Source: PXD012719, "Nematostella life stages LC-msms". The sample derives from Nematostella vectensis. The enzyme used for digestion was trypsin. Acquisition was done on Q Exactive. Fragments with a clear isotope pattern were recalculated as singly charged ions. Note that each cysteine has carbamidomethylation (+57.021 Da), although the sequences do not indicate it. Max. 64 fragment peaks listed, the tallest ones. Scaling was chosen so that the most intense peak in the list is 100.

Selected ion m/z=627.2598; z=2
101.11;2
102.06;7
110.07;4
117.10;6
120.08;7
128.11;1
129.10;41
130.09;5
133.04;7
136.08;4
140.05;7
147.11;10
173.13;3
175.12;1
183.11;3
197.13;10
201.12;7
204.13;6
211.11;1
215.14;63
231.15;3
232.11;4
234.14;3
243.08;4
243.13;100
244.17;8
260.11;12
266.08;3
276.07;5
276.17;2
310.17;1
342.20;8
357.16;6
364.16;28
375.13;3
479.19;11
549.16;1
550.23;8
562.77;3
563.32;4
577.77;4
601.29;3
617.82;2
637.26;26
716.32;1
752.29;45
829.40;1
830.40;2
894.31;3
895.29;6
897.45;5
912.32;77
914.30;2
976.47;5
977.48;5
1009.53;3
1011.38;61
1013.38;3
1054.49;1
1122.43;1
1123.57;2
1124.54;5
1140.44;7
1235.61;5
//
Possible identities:
  LEVCDSADCGK - 0.99
PTMs: only the fixed ones; Formula: C48H80N14O21S2; Monoisotopic mass: 1252.5064 Da; Bonds covered: 10 of 10; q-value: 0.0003; Species: Nematostella vectensis; Neutral mass: 1252.505 Da; Stretches of unproven order: none
Fragment assignments: K immonium at 101.11, E immonium at 102.06, y1-H2O at 129.10, y1-NH3 at 130.09, C(cam) immonium at 133.04, y1 at 147.11, y2 at 204.13, a2 at 215.14, int(VC-CO) at 232.11, b2 at 243.13, int(VC) at 260.11, int(CD) at 276.07, b3 at 342.20, y3 at 364.16, int(VCD) at 375.13, y4 at 479.19, y5 at 550.23, y6 at 637.26, y7 at 752.29, y8-H2O at 894.31, y8-NH3 at 895.29, y8 at 912.32, y9 at 1011.38, y10-H2O at 1122.43, y10 at 1140.44